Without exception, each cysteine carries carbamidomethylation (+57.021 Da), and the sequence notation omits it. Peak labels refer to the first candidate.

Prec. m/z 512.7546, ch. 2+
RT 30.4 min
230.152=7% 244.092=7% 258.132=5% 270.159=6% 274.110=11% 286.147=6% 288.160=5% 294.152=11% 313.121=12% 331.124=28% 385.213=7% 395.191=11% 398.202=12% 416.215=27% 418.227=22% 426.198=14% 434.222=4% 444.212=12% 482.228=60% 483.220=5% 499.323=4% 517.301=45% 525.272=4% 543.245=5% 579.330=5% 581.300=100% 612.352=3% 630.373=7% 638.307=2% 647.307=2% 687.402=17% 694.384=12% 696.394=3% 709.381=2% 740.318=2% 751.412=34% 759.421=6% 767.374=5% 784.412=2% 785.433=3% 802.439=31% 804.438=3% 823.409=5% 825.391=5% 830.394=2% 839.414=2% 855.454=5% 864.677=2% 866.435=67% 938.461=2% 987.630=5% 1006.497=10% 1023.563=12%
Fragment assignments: 294.15 (y(2)); 395.19 (y(3)); 482.23 (y(4)); 581.30 (y(5)); 694.38 (y(6)); 751.41 (y(7)); 866.44 (y(8)); 274.11 (b(3)); 331.12 (b(4)); 444.21 (b(5)); 230.15 (y(2)-CH4SO); 517.30 (y(5)-CH4SO); 802.44 (y(8)-CH4SO); 313.12 (b(4)-H2O); 426.20 (b(5)-H2O); 525.27 (b(6)-H2O); 416.22 (a(5)); 288.16 (int. VST); 385.21 (int. DGIV)
Call: SADGIVSTM[Oxidation]K
Confidence: 99%
Modifications: oxidation on M9
Calculated mass: 1023.4907 Da
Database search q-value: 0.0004
Source protein: Protein disulfide-isomerase (pdia3.S, Q7ZWU3)
Location: 116-125
Precursor neutral mass: 1023.495 Da

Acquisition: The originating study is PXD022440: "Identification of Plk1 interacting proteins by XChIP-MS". The sample was prepared from Xenopus laevis. The sample: material: chromatin immunoprecipitate from sperm nuclei replicated in egg extract; extract: formaldehyde cross-linked chromatin immunoprecipitation, in-gel tryptic digest. The protein sample was treated with trypsin for digestion. The peptides were measured on TripleTOF 4600.